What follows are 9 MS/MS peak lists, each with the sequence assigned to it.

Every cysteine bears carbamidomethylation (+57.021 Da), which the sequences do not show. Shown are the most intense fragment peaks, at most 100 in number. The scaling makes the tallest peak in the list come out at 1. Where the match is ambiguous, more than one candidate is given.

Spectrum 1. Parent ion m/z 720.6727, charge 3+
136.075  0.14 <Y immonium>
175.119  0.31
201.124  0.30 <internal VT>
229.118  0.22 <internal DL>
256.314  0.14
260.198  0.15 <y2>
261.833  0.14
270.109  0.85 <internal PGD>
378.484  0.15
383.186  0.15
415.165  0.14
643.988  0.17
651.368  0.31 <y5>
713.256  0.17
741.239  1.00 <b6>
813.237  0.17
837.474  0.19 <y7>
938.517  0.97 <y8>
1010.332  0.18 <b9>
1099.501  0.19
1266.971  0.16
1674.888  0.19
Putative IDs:
#1 DM[Oxidation]EEGYPGDLVTSVVYELK	strong
Precursor error: -0.8 ppm
Cleavages seen: 6 of 18

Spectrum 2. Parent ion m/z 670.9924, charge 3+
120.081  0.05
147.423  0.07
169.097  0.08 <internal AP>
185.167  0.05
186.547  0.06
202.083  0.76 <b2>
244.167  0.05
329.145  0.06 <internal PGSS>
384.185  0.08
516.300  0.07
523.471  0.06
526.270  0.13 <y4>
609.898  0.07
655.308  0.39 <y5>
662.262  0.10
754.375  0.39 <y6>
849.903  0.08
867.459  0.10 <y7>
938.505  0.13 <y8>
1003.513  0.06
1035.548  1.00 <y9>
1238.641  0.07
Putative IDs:
#1 SNIPGSSMMAPALVETYSR	strong
Precursor error: +0.2 ppm
Cleavages seen: 7 of 18

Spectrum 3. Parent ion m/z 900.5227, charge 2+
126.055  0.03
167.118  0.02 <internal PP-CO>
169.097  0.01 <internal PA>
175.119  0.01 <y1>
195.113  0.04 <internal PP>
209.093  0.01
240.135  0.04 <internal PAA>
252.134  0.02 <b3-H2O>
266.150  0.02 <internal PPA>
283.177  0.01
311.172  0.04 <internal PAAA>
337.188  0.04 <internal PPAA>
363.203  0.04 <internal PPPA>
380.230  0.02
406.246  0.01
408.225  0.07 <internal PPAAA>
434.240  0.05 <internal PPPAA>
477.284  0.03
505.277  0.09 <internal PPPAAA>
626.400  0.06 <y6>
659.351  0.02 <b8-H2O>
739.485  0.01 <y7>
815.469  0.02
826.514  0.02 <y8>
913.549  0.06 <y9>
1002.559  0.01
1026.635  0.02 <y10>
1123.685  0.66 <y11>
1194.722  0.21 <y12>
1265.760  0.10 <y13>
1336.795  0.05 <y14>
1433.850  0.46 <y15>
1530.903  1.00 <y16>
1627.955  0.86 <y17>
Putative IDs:
#1 ATPPPAAAPISSIPVAAIR	very strong
Precursor error: +0.2 ppm
Cleavages seen: 13 of 18

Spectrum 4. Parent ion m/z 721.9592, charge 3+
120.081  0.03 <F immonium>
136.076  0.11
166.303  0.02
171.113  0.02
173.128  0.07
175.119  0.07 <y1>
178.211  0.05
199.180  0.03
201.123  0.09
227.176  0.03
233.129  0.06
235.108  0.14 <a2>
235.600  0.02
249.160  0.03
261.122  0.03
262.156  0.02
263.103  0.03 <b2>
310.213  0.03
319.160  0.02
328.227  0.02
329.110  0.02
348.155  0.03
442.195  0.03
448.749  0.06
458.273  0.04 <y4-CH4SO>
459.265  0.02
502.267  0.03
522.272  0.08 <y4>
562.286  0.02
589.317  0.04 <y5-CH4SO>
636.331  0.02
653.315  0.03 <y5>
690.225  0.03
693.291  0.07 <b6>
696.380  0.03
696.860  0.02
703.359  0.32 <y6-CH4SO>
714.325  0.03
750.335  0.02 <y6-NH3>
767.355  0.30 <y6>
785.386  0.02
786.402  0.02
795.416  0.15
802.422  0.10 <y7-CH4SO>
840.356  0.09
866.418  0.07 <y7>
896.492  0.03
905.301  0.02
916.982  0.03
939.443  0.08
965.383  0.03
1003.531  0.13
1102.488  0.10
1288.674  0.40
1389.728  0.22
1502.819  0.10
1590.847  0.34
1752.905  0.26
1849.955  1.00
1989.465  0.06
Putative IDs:
#1 DFTNSQDDEDMVNMSLM[Oxidation]R	strong
Precursor error: +0.1 ppm
Cleavages seen: 7 of 17

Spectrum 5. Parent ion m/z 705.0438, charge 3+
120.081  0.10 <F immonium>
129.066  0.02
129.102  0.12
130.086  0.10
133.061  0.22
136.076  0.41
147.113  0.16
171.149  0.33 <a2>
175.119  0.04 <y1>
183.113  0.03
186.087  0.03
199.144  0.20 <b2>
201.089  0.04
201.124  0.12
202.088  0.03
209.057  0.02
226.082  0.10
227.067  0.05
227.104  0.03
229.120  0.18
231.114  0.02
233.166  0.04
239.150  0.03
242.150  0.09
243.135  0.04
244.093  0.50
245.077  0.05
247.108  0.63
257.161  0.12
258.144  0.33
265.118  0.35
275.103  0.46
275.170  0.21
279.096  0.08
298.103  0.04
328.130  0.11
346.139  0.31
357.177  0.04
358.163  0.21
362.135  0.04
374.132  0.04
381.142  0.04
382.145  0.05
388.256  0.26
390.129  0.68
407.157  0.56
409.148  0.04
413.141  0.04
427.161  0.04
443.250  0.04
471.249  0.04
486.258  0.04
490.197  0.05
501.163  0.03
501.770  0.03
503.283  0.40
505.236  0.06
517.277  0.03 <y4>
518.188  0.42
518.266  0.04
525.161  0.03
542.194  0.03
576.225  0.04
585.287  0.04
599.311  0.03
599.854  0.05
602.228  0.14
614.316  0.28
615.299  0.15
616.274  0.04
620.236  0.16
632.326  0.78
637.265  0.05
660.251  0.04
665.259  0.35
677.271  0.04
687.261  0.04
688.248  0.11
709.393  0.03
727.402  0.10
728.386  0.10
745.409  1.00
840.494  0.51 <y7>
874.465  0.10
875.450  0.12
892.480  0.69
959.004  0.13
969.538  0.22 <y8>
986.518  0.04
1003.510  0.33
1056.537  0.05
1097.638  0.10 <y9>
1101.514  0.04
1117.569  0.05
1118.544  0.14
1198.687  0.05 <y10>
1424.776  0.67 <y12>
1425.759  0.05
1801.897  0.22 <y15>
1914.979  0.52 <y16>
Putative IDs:
#1 VVLDFDPETKEPLIQVDR	very strong
Precursor error: -0.3 ppm
Cleavages seen: 9 of 17

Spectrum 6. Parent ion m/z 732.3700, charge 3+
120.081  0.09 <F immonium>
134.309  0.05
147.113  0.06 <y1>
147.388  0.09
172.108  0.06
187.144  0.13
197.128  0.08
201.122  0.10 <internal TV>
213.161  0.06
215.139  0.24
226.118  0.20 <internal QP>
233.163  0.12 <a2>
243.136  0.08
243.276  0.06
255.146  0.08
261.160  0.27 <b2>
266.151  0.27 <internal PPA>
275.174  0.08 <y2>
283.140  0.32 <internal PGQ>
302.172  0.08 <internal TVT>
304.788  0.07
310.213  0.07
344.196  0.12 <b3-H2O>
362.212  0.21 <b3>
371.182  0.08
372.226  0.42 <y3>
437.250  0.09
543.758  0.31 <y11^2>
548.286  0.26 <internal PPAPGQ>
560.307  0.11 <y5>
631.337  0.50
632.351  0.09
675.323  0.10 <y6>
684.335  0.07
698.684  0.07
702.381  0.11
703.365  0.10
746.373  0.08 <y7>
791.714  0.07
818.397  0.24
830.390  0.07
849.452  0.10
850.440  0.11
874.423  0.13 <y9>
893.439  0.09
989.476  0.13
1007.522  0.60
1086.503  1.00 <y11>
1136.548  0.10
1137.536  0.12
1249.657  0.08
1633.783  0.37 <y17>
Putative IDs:
#1 LFTVTPPAPGQPDGAADSTPQK	very strong
Precursor error: -1.1 ppm
Cleavages seen: 11 of 21

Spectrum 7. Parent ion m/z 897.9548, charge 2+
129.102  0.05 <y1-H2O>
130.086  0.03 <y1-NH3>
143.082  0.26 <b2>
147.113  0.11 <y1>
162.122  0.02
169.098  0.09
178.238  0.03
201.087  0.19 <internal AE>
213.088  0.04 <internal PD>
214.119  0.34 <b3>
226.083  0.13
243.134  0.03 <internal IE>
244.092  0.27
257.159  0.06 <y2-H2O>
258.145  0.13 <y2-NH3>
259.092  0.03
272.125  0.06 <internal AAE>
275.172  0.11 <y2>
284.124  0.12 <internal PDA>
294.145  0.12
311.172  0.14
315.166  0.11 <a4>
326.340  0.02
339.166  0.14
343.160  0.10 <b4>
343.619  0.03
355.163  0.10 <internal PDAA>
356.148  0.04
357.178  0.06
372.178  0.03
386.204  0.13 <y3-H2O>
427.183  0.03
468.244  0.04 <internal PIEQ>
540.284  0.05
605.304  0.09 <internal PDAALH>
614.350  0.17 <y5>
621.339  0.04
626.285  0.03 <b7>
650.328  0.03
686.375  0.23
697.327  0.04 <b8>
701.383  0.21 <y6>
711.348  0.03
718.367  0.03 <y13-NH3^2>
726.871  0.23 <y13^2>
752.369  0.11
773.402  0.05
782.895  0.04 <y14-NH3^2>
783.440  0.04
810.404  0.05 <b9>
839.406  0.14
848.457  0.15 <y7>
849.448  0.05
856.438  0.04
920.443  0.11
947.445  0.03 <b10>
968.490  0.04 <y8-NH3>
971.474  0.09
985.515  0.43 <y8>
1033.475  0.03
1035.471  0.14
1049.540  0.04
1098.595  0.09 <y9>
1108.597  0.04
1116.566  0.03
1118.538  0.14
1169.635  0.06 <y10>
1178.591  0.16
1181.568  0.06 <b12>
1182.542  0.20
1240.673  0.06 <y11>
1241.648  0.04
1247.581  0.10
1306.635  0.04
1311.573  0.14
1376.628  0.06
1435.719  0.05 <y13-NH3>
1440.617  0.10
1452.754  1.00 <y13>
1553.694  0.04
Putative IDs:
#1 AAAEPDAALHFSPIEQK	very strong
Precursor error: +0.1 ppm
Cleavages seen: 12 of 16

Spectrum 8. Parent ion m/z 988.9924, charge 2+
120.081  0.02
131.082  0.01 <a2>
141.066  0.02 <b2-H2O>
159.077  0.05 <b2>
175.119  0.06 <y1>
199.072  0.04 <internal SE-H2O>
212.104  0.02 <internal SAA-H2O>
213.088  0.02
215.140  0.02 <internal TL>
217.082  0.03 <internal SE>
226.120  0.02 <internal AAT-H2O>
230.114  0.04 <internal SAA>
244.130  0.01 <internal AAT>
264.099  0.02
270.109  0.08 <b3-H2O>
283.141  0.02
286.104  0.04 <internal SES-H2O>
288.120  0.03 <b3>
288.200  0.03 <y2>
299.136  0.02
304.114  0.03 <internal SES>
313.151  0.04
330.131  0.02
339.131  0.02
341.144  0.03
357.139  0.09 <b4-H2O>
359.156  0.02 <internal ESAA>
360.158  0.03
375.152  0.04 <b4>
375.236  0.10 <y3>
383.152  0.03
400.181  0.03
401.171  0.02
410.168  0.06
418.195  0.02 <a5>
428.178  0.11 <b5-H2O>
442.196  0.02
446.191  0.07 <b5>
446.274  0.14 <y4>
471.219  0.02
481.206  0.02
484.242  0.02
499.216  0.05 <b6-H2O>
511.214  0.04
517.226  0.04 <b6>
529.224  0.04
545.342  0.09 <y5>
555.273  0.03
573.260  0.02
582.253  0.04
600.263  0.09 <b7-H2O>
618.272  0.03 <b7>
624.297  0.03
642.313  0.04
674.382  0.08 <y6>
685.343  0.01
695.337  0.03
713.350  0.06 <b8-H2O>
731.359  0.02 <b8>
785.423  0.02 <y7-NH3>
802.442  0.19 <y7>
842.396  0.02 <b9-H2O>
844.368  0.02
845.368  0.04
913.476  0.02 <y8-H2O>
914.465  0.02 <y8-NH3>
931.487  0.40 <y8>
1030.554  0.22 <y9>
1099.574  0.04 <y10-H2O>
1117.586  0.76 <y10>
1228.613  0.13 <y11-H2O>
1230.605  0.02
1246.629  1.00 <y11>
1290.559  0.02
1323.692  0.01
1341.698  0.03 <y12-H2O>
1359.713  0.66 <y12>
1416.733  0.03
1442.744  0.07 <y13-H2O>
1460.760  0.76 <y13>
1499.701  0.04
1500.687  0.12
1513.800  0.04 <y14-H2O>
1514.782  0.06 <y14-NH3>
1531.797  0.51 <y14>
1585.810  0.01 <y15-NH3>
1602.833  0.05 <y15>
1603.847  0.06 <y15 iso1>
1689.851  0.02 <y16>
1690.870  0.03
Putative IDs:
#1 ASESAATLESVEQEVASLR	very strong
Precursor error: +0.2 ppm
Cleavages seen: 17 of 18

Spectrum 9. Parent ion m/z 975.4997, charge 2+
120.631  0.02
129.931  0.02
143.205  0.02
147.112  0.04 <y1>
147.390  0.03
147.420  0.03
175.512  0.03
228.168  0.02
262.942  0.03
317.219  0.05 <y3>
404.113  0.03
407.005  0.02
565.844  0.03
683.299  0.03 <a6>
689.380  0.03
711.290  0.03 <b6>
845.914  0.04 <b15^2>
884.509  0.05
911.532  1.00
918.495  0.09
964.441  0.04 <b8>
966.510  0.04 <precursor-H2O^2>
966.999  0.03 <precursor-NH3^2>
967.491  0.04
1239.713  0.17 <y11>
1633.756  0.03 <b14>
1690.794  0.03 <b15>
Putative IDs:
#1 VETDEHPRPQTTIEGLK	strong
Precursor error: -0.3 ppm
Cleavages seen: 5 of 16

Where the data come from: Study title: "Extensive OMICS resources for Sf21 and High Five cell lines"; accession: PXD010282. Species listed for the study: Spodoptera frugiperda and Trichoplusia ni. The digest was prepared with trypsin. These are deconvoluted peaks, so an ion of higher charge, the precursor included, can appear at its 1+ m/z.